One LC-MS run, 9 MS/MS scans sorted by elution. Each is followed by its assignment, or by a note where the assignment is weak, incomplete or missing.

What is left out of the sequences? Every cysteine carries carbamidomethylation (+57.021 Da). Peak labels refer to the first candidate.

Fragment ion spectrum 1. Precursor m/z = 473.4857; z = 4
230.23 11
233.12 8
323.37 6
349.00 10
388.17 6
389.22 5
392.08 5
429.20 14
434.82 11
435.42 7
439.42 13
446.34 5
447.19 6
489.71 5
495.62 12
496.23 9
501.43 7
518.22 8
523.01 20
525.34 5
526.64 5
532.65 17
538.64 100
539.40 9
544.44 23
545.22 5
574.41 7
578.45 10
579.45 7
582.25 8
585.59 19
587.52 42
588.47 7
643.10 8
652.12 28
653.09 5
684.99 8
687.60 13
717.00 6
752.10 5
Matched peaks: 230.23: y4 2+; 233.12: a2; 323.37: y6 2+; 349.00: y9 3+; 518.22: b4; 523.01: y9 2+; 538.64: y14-H2O 3+ or y14-NH3 3+; 544.44: y14 3+; 574.41: y5; 578.45: y10-H2O 2+; 582.25: y15 3+ or b15 3+; 587.52: y10 2+; 652.12: y11 2+; 687.60: y12 2+; 717.00: b12 2+
Candidate sequences: {"M(+15.99)IQEAEENREADALKK": "almost certain, 99%"}
Elemental formula: C77H131N23O30S
Monoisotopic mass: 1889.9153 Da
Precursor mass error: -0.8 ppm
Species: Mesomycoplasma hyopneumoniae
Observed mass: 1889.914 Da
Order not shown by the fragments: M1-I2, Q3-E4, N8-E10, A13-K16

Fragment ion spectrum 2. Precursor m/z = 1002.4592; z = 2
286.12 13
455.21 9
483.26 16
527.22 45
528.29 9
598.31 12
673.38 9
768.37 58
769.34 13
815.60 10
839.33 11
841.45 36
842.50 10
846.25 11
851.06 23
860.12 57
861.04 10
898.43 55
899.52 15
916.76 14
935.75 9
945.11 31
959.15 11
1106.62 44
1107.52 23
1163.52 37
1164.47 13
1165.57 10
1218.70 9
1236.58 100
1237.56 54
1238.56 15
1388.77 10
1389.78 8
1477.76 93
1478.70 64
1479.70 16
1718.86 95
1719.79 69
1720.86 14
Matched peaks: no ion series assigned
Candidate sequences: no confident match
Observed mass: 2002.904 Da

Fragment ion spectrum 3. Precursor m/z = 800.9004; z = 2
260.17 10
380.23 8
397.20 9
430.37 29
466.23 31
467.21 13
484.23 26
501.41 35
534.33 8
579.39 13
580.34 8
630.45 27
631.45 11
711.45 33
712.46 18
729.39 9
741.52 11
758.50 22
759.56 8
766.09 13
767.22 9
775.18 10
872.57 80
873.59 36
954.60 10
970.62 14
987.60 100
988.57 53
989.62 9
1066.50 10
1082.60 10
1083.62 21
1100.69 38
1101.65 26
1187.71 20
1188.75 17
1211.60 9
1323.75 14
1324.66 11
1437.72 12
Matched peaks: 260.17: y2; 397.20: b4-NH3; 430.37: y4; 484.23: b5-NH3; 501.41: y5; 630.45: y6; 631.45: y6 isotope; 711.45: b7-H2O; 712.46: b7-H2O isotope; 729.39: b7; 741.52: y7-NH3; 758.50: y7; 759.56: y7 isotope; 872.57: y8; 873.59: y8 isotope; 970.62: y9-NH3; 987.60: y9; 988.57: y9 isotope; 1082.60: b10-H2O or y10-H2O; 1083.62: y10-NH3; 1100.69: y10; 1101.65: y10 isotope; 1187.71: y11; 1188.75: y11 isotope; 1211.60: b12-NH3; 1323.75: b13-H2O; 1437.72: b14-NH3
Candidate sequences: {"QGNNSLDNQEAGLLK": "almost certain, 99%"}
Elemental formula: C65H109N21O26
Monoisotopic mass: 1599.7853 Da
Precursor mass error: +0.6 ppm
Species: Mesomycoplasma hyopneumoniae
Observed mass: 1599.786 Da
Order not shown by the fragments: Q1-N4, G12-L13, L14-K15

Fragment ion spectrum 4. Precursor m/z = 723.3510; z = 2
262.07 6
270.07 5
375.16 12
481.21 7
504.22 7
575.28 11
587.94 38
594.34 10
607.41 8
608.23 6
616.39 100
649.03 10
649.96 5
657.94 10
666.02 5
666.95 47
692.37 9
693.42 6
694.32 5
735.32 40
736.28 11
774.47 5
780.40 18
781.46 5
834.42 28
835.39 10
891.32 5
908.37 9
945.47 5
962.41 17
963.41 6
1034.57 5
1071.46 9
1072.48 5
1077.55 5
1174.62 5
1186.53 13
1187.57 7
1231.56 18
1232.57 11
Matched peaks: 262.07: y2; 375.16: y3; 504.22: y4; 575.28: y5; 587.94: y10 2+; 594.34: b6-H2O; 607.41: y11-H2O 2+; 616.39: y11 2+; 657.94: y12-H2O 2+; 666.95: y12 2+; 735.32: y6; 736.28: y6 isotope; 834.42: y7; 835.39: y7 isotope; 945.47: y8-NH3; 962.41: y8; 963.41: y8 isotope; 1071.46: b10; 1072.48: b10 isotope; 1077.55: y9; 1174.62: y10; 1231.56: y11; 1232.57: y11 isotope
Candidate sequences: {"ITGPDQVCAEIDK": "almost certain, 99%"}
Elemental formula: C60H100N16O23S
Monoisotopic mass: 1444.6868 Da
Precursor mass error: +0.5 ppm
Species: Mesomycoplasma hyopneumoniae
Observed mass: 1444.687 Da
Order not shown by the fragments: D12-K13

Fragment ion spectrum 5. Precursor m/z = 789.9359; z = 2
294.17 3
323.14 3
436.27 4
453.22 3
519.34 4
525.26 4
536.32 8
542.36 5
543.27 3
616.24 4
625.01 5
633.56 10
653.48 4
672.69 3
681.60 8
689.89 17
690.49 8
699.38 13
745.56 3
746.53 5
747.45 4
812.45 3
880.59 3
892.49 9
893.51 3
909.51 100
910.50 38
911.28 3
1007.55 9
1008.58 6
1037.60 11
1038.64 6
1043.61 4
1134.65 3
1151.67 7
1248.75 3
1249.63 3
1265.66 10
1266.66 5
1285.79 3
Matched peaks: 294.17: y2; 525.26: b5-NH3; 536.32: y4; 542.36: b5; 633.56: y10 2+; 653.48: b6-NH3; 689.89: y11 2+; 699.38: y5; 746.53: y12 2+; 812.45: y6; 880.59: b8; 892.49: y7-NH3; 893.51: y7-NH3 isotope; 909.51: y7; 910.50: y7 isotope; 1037.60: y8; 1038.64: y8 isotope; 1043.61: b9; 1134.65: y9-NH3; 1151.67: y9; 1248.75: y10-NH3; 1249.63: y10-NH3 isotope; 1265.66: y10; 1266.66: y10 isotope; 1285.79: b11
Candidate sequences: {"SIINNKPIYNQFK": "almost certain, 99%"}
Elemental formula: C73H115N19O20
Monoisotopic mass: 1577.8566 Da
Precursor mass error: +0.4 ppm
Species: Mesomycoplasma hyopneumoniae
Observed mass: 1577.857 Da
Order not shown by the fragments: N10-Q11, F12-K13

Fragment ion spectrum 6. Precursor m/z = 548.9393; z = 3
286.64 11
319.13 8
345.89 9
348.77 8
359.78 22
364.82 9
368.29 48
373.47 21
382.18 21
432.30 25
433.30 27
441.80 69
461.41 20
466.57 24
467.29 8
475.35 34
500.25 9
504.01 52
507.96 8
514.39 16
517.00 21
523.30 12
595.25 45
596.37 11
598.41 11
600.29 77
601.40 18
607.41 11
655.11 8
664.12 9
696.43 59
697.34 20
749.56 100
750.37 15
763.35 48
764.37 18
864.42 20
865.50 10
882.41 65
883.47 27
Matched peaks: 319.13: y3; 348.77: y6 2+; 382.18: b6 2+; 432.30: y4; 441.80: y7 2+; 475.35: b7 2+; 514.39: y8-H2O 2+; 523.30: y8 2+; 595.25: y5; 596.37: y5 isotope; 598.41: b9-H2O 2+; 600.29: b5; 601.40: b5 isotope; 607.41: b9 2+; 664.12: b10 2+; 696.43: y6; 697.34: y6 isotope; 763.35: b6; 764.37: b6 isotope; 864.42: y7-H2O; 865.50: y7-H2O isotope; 882.41: y7; 883.47: y7 isotope
Candidate sequences: {"TRDNLYWTYLGDK": "almost certain, 99%"}
Elemental formula: C75H109N19O23
Monoisotopic mass: 1643.7944 Da
Precursor mass error: +1.0 ppm
Species: Mesomycoplasma hyopneumoniae
Observed mass: 1643.796 Da
Order not shown by the fragments: T1-L5, G11-K13

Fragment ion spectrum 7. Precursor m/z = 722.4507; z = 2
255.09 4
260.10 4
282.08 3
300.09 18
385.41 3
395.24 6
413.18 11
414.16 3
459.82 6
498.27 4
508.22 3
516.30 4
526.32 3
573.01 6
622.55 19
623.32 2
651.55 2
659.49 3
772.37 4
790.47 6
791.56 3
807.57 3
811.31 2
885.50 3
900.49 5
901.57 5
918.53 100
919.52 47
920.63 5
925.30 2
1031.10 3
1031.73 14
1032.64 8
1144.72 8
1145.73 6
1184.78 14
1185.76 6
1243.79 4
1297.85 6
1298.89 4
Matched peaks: 260.10: y2; 282.08: b3-H2O; 300.09: b3; 385.41: a4; 395.24: b4-H2O; 413.18: b4; 414.16: b4 isotope; 459.82: y7 2+; 498.27: a5; 508.22: b5-H2O; 516.30: y8 2+; 526.32: b5; 573.01: y9 2+; 622.55: y10 2+; 900.49: y7-H2O; 918.53: y7; 919.52: y7 isotope; 1031.73: y8; 1032.64: y8 isotope; 1144.72: y9; 1145.73: y9 isotope; 1184.78: b10; 1185.76: b10 isotope; 1243.79: y10; 1297.85: b11; 1298.89: b11 isotope
Candidate sequences: {"SIVLIPYRLEIK": "almost certain, 99%"}
Elemental formula: C69H118N16O17
Monoisotopic mass: 1442.8861 Da
Precursor mass error: +0.5 ppm
Species: Mesomycoplasma hyopneumoniae
Observed mass: 1442.887 Da
Order not shown by the fragments: S1-I2, P6-E10

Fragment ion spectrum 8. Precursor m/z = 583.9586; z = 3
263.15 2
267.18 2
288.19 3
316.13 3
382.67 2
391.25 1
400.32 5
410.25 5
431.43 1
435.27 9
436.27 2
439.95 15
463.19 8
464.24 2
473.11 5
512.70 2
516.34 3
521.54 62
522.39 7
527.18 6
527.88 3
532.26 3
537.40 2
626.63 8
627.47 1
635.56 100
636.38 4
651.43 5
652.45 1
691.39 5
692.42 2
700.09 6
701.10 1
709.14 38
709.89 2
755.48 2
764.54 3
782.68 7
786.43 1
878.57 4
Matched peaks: 316.13: b3-H2O; 400.32: y4; 439.95: y8 2+; 463.19: b4-H2O; 464.24: b4-H2O isotope; 521.54: y9 2+; 537.40: y5; 635.56: y11 2+; 651.43: y6; 652.45: y6 isotope; 691.39: b6-H2O; 692.42: b6-H2O isotope; 709.14: y12 2+; 764.54: y7; 782.68: y13 2+; 878.57: y8
Candidate sequences: {"EGFFDLYNINHPVGK": "almost certain, 99%"}
Elemental formula: C82H116N20O23
Monoisotopic mass: 1748.8522 Da
Precursor mass error: +1.0 ppm
Species: Mesomycoplasma hyopneumoniae
Observed mass: 1748.854 Da
Order not shown by the fragments: E1-G2, D5-L6, P12-K15

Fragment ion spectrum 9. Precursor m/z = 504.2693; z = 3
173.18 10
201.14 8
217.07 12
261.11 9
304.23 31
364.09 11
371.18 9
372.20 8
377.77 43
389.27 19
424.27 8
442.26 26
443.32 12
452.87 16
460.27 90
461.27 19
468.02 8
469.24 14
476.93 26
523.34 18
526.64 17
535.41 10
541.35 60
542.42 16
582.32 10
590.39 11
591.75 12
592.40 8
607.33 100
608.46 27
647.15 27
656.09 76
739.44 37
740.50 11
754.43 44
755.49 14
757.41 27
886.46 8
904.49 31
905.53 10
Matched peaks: 173.18: a2; 201.14: b2; 261.11: y2; 304.23: y5 2+; 371.18: y3-H2O; 377.77: y6 2+; 389.27: y3; 424.27: b4-H2O; 452.87: b8 2+; 460.27: y4; 461.27: y4 isotope; 476.93: y8-H2O 2+; 523.34: b5-H2O; 535.41: y9 2+; 541.35: b5; 542.42: b5 isotope; 590.39: y5-NH3; 591.75: y10 2+; 607.33: y5; 608.46: y5 isotope; 656.09: y11 2+; 739.44: b7-H2O; 740.50: b7-H2O isotope; 754.43: y6; 755.49: y6 isotope; 757.41: b7; 886.46: b8-H2O; 904.49: b8; 905.53: b8 isotope
Candidate sequences: {"SIQLVSEFFAQNK": "almost certain, 99%"}
Elemental formula: C69H107N17O21
Monoisotopic mass: 1509.7827 Da
Precursor mass error: +2.2 ppm
Species: Mesomycoplasma hyopneumoniae
Observed mass: 1509.786 Da
Order not shown by the fragments: S1-I2, S6-E7, N12-K13

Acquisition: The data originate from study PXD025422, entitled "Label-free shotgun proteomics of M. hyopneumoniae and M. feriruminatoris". The study covers Mesomycoplasma hyopneumoniae 232 and Mycoplasma feriruminatoris. Sample conditions: strain: 232; material: cells; medium: Hayflick medium without glucose with 0.5% sodium pyruvate; time: 48 h growth. Proteolytic enzyme: trypsin. Fragmentation was carried out by CID, with LTQ Orbitrap Velos as the instrument. Fragment masses are of low resolution, good to about 0.5 m/z.